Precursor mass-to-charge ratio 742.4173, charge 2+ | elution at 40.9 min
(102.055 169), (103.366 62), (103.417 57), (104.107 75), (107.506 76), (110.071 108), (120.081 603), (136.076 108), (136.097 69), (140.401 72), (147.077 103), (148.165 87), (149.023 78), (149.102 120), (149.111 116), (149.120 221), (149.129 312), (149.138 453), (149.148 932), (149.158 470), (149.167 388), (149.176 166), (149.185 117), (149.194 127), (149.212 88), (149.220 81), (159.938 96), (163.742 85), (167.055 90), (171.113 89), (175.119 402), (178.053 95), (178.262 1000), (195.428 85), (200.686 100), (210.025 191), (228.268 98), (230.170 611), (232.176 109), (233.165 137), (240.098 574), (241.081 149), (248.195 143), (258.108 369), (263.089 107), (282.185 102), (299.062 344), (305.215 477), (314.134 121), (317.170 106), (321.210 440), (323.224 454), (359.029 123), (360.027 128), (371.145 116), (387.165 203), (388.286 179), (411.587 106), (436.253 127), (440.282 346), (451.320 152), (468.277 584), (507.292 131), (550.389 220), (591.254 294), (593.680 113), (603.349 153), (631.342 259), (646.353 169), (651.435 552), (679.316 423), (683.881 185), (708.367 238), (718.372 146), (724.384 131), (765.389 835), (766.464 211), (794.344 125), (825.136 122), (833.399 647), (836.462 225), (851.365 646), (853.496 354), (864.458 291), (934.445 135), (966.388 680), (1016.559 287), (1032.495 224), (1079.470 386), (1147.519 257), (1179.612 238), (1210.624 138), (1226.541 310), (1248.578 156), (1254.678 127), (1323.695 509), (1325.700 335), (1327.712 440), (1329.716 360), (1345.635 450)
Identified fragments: 550.389 -> y2 +K[TMTpro]V | 651.435 -> y3 +T | 766.464 -> y4 +D | 853.496 -> y5 +S | 1016.559 -> y6 +Y | 468.277 -> b1 +[TMTpro]-Y | 631.342 -> b2 +Y | 718.372 -> b3 +S | 833.399 -> b4 +D | 934.445 -> b5 +T | 683.881 -> b6^2+ +K[TMTpro] | 836.462 -> y5-NH3 | 440.282 -> a1 | 603.349 -> a2 | 136.076 -> immonium Y | 305.215 -> intact tag
Shortlist:
- [TMTpro]-YYSDTK[TMTpro]V: confident, 99%
PTMs: a TMTpro tag on the N-terminus and a TMTpro tag on K6
Chemical formula: C56[13C]14H108N10[15N]4O20
Monoisotopic mass: 1482.8215 Da
Error: -1.0 ppm
Backbone bonds with an ion: 6 of 6
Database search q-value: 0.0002
Source protein: Electron transfer flavoprotein regulatory factor 1 (Etfrf1, Q91V16)
Location: 80-86
Neutral mass: 1482.820 Da

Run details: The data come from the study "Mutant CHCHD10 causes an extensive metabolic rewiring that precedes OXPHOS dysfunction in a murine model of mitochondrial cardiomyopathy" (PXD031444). The biological material was derived from Mus musculus. Experimental condition: material: heart. The proteins had been digested by trypsin. Fragment spectra were generated by HCD and measured on Orbitrap Fusion Lumos.